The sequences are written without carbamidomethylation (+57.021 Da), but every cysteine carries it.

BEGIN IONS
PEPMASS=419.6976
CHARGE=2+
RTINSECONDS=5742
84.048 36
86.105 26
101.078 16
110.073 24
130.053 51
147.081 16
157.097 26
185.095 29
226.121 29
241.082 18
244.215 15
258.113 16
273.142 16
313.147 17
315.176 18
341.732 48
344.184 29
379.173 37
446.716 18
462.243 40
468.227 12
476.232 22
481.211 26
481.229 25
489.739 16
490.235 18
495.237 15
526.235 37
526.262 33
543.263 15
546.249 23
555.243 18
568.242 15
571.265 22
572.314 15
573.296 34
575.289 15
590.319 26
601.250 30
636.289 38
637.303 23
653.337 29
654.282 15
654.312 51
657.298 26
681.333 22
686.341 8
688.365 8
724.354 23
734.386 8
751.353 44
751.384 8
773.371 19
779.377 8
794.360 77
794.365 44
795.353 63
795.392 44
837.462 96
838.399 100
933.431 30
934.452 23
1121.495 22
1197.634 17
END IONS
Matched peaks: {"y5": 654.312, "y6": 751.353, "y4-64": 462.243, "y4": 526.235, "y3": 379.173, "b2": 185.095, "a2": 157.097, "y3-64": 315.176, "b3": 313.147}
Proposed peptide: SPQFGM[Oxidation]R [90%]
Elemental formula: C35H55N11O11S | Precursor mass error: +0.4 ppm | Explained intensity: 17% | Cleavages seen: 4 of 6 | Neutral mass: 837.381 Da

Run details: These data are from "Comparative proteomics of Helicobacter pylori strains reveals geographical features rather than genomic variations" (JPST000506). Recorded for this sample: organism: Helicobacter pylori. Proteolysis: trypsin.